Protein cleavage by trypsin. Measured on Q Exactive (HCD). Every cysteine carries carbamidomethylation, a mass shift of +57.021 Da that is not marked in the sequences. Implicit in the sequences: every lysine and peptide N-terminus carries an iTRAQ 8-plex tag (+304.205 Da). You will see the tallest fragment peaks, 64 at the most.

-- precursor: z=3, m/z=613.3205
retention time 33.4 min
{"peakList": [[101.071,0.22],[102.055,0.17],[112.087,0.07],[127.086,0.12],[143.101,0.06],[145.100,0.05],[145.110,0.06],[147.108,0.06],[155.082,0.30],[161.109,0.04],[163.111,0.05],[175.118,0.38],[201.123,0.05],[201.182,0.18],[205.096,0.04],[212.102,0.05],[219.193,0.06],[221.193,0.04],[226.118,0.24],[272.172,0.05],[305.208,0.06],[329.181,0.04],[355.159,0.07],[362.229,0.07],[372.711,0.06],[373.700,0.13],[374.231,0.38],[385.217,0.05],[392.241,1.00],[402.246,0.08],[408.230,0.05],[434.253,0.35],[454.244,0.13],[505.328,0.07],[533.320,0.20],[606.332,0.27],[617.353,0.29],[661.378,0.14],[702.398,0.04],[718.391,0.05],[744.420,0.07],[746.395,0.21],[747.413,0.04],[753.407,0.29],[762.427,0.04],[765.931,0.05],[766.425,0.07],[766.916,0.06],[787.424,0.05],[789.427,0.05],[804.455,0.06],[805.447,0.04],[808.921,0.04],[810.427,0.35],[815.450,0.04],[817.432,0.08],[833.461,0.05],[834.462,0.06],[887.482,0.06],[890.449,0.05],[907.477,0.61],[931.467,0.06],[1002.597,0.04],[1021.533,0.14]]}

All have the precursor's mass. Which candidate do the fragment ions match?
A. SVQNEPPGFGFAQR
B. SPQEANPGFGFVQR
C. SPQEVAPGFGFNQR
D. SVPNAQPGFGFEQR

The peptide is SPQEANPGFGFVQR (B). b and y ions matched: 2 for A, 13 for B, 4 for C and 3 for D.

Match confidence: 0.99
Explained peaks: immonium Q at 101.071, immonium E at 102.055, immonium R-NH3 at 112.087, int PG-CO at 127.086, int PG at 155.082, y1 at 175.118, int GF at 205.096, int NP at 212.102, int PQ at 226.118, int PQE at 355.159, y3-NH3 at 385.217, b1 at 392.241, y3 at 402.246, y8++ at 454.244, y5 at 606.332, b3 at 617.353, b4 at 746.395, y6 at 753.407, y7 at 810.427, b5 at 817.432, y8-NH3 at 890.449, y8 at 907.477, b6 at 931.467, y9 at 1021.533